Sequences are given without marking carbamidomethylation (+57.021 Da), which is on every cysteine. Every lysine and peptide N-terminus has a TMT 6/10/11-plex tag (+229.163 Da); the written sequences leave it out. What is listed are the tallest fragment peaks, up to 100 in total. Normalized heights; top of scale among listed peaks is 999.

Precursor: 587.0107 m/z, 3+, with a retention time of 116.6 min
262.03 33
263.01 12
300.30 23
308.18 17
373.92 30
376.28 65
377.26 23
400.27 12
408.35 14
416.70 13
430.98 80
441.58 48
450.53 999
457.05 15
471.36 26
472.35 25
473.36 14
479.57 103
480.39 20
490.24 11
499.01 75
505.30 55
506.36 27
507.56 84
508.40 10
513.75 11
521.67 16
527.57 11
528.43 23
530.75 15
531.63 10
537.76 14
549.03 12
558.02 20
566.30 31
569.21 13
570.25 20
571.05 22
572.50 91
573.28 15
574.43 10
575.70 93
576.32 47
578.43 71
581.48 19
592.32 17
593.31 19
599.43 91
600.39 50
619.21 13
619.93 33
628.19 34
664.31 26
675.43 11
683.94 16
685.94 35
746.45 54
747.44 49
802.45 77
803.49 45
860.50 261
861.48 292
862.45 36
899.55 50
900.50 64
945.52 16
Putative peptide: GAIQFNPPLSEK
Probability correct: 99%
Modified residues: only the fixed ones | Mass error: +1.2 ppm | Bond coverage: 7 of 11 | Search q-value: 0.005 | Taxon: Homo sapiens | Order taken from the database: G1-I3, P8-S10
Matched peaks: 450.53 is y6²⁺, 860.50 is b6, 479.57 is b7²⁺, 575.70 is b9-H2O²⁺ or b9-NH3²⁺, 599.43 is b4, 507.56 is y7²⁺, 430.98 is b6²⁺, 802.45 is y5, 376.28 is y1, 505.30 is y2, 746.45 is b5, 899.55 is y6, 803.49 is y5 isotope, 471.36 is b3, 377.26 is y1 isotope

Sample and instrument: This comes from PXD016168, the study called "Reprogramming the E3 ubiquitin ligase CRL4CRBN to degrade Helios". Derived from Homo sapiens. Recorded for this sample: run type: fraction series; strain: Jurkat; material: cells; health: T-cell acute lymphoblastic leukemia cell line; time: 4 hours; tmt channels: vehicle (DMSO) x3, ALV1 1 µM, ALV2 1 µM; fraction: 2. Digestion of the proteins employed trypsin. Instrument: Orbitrap Fusion Lumos; fragmentation: CID. Fragment m/z values are accurate only to about 0.5.